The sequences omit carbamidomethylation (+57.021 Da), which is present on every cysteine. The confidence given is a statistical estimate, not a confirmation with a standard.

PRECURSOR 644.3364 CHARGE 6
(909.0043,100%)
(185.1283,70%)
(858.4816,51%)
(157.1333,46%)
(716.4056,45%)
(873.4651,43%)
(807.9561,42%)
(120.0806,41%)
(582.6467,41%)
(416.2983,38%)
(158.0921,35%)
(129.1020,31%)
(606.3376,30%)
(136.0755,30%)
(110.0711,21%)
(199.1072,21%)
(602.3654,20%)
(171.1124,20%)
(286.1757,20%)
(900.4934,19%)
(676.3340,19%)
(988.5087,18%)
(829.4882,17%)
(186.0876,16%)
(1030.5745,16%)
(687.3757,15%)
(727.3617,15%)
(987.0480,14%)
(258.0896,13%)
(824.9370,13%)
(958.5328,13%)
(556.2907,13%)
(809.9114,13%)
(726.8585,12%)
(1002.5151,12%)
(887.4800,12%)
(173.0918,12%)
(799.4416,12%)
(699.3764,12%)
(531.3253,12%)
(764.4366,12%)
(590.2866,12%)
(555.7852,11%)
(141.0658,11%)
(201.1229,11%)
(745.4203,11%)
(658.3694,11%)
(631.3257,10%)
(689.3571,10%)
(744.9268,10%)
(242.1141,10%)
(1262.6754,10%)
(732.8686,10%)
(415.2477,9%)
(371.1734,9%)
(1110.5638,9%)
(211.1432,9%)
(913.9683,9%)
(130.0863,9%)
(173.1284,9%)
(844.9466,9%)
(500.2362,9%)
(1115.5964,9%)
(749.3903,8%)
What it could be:
  LATPTYGDLNHLVSATM(ox)SGVTTSLRFPGQLNADLRK - 90%
Elemental formula: C168H274N48O54S
Calculated mass: 3859.9891 Da
Explained intensity: 70%
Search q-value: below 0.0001
Peaks accounted for: 909.0043 [y16++]; 185.1283 [b2+]; 858.4816 [y15++]; 157.1333 [a2+]; 716.4056 [y6+]; 807.9561 [y14++]; 120.0806 [immonium F]; 416.2983 [y3+]; 158.0921 [internal GQ-CO]; 129.1020 [y1-H2O+]; 606.3376 [y16+++]; 136.0755 [immonium Y]; 110.0711 [immonium H]; 199.1072 [internal TP]; 602.3654 [y5+]; 171.1124 [internal TP-CO]; 286.1757 [b3+]; 900.4934 [y16-NH3++]; 829.4882 [y7+]; 186.0876 [internal GQ]; 1030.5745 [y19++]; 687.3757 [y19+++]; 987.0480 [y18++]; 958.5328 [y17++]; 173.0918 [internal AT]; 799.4416 [y14-NH3++]; 699.3764 [y6-NH3+]; 531.3253 [y4+]; 764.4366 [y13++]; 201.1229 [internal VT]; 658.3694 [y18+++]; 689.3571 [b13-H2O++]; 415.2477 [y7++]; 130.0863 [y1-NH3+]; 173.1284 [internal VT-CO]

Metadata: Species listed for the study: Homo sapiens and Mus musculus. Recorded for this sample: strain: C57BL/6; material: cerebellum; genotype: Sacs knockout; extract: whole tissue lysate (8 M urea); method: Orbitrap Exploris 480. The protein sample was treated with trypsin for digestion. Method used for fragmentation: HCD.